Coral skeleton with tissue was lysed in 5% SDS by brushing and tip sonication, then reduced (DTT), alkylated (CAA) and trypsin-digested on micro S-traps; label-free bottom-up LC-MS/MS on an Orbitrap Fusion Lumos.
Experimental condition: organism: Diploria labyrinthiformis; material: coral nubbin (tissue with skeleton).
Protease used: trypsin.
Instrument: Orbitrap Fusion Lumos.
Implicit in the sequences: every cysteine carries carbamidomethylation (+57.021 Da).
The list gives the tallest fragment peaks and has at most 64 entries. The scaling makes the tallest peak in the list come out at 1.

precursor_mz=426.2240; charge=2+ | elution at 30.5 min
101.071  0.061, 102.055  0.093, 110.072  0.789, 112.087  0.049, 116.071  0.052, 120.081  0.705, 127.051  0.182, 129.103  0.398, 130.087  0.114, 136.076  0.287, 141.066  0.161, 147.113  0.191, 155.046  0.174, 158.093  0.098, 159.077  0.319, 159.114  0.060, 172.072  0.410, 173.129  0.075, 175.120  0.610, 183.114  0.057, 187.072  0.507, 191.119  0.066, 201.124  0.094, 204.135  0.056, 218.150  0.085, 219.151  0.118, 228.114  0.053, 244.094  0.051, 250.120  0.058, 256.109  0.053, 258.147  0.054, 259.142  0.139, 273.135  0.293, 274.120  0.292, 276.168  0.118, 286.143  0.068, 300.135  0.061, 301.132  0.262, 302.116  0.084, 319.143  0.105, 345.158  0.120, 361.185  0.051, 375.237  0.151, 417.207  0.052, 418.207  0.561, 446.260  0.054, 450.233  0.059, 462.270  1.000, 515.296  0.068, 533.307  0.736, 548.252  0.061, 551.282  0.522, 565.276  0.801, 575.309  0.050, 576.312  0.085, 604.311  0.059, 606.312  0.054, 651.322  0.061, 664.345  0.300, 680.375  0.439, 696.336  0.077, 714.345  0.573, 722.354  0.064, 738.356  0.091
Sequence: GNFASVTR, 0.99
Mods: none | Error: +4.4 ppm | Observed mass: 850.433 Da
Assigned peaks:
112.09	imm(R-17)
120.08	imm(F)
155.05	b2-17
158.09	y1-17
172.07	b2
175.12	y1
258.15	int. ASV
259.14	y2-17
276.17	y2
301.13	b3-18
302.12	b3-17
319.14	b3
375.24	y3
462.27	y4
515.30	y5-18
533.31	y5
680.38	y6